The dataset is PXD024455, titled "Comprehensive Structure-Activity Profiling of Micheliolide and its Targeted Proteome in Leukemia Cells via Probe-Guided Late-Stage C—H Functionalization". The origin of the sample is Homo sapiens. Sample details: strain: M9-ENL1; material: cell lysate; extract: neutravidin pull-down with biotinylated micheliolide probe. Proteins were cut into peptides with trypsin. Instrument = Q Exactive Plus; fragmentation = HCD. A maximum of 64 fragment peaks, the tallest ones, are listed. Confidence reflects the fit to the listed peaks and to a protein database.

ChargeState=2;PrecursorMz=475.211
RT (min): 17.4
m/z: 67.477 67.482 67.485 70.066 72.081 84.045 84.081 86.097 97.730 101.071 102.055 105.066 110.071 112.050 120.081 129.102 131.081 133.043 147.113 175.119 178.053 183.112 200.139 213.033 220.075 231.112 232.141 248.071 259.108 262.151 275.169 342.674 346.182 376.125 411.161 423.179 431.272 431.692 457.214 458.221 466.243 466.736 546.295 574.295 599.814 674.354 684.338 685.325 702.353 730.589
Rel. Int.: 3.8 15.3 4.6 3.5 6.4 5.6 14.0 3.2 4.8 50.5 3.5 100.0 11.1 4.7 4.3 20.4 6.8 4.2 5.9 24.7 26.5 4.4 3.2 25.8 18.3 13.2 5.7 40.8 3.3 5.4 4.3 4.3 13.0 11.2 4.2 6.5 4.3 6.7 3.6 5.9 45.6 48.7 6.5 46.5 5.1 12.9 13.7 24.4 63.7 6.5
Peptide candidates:
1. SC(+57.02)QVENGR (prob. 0.99)
Elemental formula: C35H60N14O15S
Share of listed intensity explained: 45%
Bond coverage: 6 of 7
Precursor neutral mass: 948.407 Da
Order taken from the database: V4-E5
Annotated peaks:
ion	m/z
immonium V	72.081
immonium E-H2O	84.045
immonium Q	101.071
immonium E	102.055
immonium C(cam)	133.043
y1	175.119
a2	220.075
y2	232.141
b2	248.071
y6-H2O^2	342.674
y3	346.182
b3	376.125
y7-NH3^2	423.179
y7^2	431.692
y4-H2O	457.214
y5	574.295
y6-H2O	684.338
y6-NH3	685.325
y6	702.353